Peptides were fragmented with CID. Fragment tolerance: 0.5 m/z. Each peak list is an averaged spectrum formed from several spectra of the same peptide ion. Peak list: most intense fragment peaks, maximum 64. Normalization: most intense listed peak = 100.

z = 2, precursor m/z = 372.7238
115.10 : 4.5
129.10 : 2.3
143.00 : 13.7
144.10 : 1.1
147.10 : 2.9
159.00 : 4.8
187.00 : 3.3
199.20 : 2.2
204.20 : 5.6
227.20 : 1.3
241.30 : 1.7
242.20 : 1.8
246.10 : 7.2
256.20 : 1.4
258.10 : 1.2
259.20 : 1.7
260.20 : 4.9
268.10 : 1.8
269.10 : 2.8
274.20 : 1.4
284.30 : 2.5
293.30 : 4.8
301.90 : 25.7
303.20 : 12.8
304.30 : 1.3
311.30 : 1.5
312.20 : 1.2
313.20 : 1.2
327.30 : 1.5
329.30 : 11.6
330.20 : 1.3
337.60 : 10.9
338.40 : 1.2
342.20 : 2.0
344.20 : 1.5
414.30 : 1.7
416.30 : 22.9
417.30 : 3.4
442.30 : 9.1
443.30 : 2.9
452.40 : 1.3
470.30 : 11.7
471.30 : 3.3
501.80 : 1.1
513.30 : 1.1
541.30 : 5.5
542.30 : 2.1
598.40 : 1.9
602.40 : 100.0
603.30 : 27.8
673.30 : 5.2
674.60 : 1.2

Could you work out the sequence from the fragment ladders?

The precursor appears at m/z 372.7238 with charge 2+; its neutral mass is 743.433 Da.

Starting from water plus a proton (19.018), the y series reads from the C-terminus:
y1 147.10: +128.08 = K/Q
y2 204.20: +57.10 = G
y3 303.20: +99.00 = V
y4 416.30: +113.10 = L/I
y5 602.40: +186.10 = W
y6 673.30: +70.90 = A
How far from the last y ion to MH+? 71.14 = A

b series, N-terminal residue first, counted from a proton (1.007):
b2 143.00: +141.99 = possibly A + A
b3 329.30: +186.30 = W
b4 442.30: +113.00 = L/I
b5 541.30: +99.00 = V
What remains between the final b ion and the whole peptide (MH+, less water)? 185.13 = a gap that fits A + N, or G + K/Q (order open)

For the matched peptide, AAWLVGK, the calculated mass is 743.433 Da. The ladders do not distinguish L from I or K from Q.

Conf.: secure, 99%
Explained peaks:
- y5+, 602.40
- y5+ M+1, 603.30
- y5++, 301.90
- y4+, 416.30
- b2+, 143.00
- y3+, 303.20
- b3+, 329.30
- y6++, 337.60
- b4+, 442.30
- y2+, 204.20
- b5+, 541.30
- y6+, 673.30
- immonium W, 159.00
- a2+, 115.10
- y4+ M+1, 417.30
- b4+ M+1, 443.30
- y1+, 147.10
- y1-H2O+, 129.10
- b5+ M+1, 542.30